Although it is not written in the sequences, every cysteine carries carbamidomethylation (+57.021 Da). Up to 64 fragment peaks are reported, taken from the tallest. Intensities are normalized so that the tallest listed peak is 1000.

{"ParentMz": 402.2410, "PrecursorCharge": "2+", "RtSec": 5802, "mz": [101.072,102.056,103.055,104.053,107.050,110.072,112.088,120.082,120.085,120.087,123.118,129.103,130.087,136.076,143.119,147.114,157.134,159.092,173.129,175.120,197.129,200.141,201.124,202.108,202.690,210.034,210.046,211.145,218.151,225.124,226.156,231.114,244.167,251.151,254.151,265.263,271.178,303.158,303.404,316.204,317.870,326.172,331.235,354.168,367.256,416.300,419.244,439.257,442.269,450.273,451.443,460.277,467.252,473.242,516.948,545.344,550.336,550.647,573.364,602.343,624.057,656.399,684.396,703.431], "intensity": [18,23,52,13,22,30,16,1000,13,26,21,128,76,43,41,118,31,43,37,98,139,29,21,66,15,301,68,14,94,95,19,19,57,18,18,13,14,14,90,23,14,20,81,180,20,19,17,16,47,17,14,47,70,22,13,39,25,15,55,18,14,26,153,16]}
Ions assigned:
- y1 +K, 147.114
- y2 +A, 218.151
- y3 +L, 331.235
- y4 +E, 460.277
- y5 +L, 573.364
- y6 +T[Dehydrated], 656.399
- b2 +FT[Dehydrated], 231.114
- b4 +LE, 473.242
- y1-H2O, 129.103
- y1-NH3, 130.087
- y2-H2O, 200.141
- y2-NH3, 201.124
- y4-H2O, 442.269
- a3, 316.204
- internal-T[Dehydrated]L, 197.129
- internal-T[Dehydrated]LE, 326.172
- internal-T[Dehydrated]LEL, 439.257
- imm E, 102.056
- imm F, 120.082
Suggested sequence: FT[Dehydrated]LELAK, probability 0.90
PTMs: dehydration on T2; Formula: C39H62N8O10; Matched intensity: 50%; Bonds covered: 6 of 6; Protein match: Glutamate dehydrogenase, mitochondrial (Gdh, P54385); Observed mass: 802.467 Da; Residues the ladder does not order: none

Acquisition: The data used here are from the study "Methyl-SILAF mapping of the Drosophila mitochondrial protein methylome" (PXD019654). Species sampled: Drosophila melanogaster. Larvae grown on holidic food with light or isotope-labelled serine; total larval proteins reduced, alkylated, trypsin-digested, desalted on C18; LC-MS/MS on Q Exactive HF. Digestion protease: trypsin. Note that fragmentation was by HCD.